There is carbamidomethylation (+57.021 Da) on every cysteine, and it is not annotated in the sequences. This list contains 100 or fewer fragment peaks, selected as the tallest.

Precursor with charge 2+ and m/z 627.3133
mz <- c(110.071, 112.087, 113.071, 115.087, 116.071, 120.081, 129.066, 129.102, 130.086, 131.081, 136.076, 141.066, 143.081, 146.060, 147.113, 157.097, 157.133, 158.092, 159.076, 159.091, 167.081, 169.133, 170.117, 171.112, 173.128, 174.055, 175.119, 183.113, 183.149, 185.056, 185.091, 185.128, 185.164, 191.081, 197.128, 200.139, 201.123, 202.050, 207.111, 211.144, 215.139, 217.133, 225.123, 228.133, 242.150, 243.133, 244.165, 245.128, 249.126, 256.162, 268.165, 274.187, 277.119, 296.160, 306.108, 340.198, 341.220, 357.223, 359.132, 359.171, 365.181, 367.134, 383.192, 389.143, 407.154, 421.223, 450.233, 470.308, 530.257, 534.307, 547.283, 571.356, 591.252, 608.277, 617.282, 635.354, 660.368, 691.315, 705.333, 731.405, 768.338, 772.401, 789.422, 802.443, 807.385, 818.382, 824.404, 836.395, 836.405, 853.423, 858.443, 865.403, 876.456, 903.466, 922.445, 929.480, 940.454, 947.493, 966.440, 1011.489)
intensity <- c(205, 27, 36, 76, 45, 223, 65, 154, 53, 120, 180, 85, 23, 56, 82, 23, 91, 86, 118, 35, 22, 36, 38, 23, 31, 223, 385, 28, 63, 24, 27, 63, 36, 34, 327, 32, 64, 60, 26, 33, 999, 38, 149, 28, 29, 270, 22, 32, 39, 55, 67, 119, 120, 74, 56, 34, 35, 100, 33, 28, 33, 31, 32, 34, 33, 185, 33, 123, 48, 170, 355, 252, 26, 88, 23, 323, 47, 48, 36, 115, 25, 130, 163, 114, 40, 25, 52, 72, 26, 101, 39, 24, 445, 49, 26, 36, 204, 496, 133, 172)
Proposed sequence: ELASW[+31.9898]TIM[+15.9949]VR, probability 0.90
PTMs: dioxidation on W5 and oxidation on M8
Formula: C54H88N14O18S
Calculated mass: 1252.6122 Da
Explained intensity: 50%
Bonds covered: 8 of 9
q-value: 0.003
Precursor neutral mass: 1252.612 Da
Order taken from the database: E1-L2
Fragment ions:
112.087,Imm-R-NH3
158.092,y1-NH3
159.091,Imm-W
175.119,y1
215.139,a2
225.123,b2-H2O
243.133,b2
274.187,y2
296.160,b3-H2O
357.223,y3-CH4SO
383.192,b4-H2O
389.143,internal SW[+31.9898]T-H2O
407.154,internal SW[+31.9898]T
421.223,y3
470.308,y4-CH4SO
534.307,y4
571.356,y5-CH4SO
635.354,y5
789.422,y6-CH4SO
836.395,y6-NH3
853.423,y6
876.456,y7-CH4SO
922.445,y7-H2O
940.454,y7
947.493,y8-CH4SO
1011.489,y8

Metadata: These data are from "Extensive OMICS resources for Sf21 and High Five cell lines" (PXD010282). The study's record names Spodoptera frugiperda and Trichoplusia ni. Recorded for this sample: strain: Sf21; material: cells; extract: tryptic peptides, high pH reversed-phase prefractionated; method: MaxQuant Andromeda peak list, HCD FTMS. Protein cleavage by trypsin. Fragment m/z values are singly charged equivalents where a charge could be assigned, and as recorded otherwise.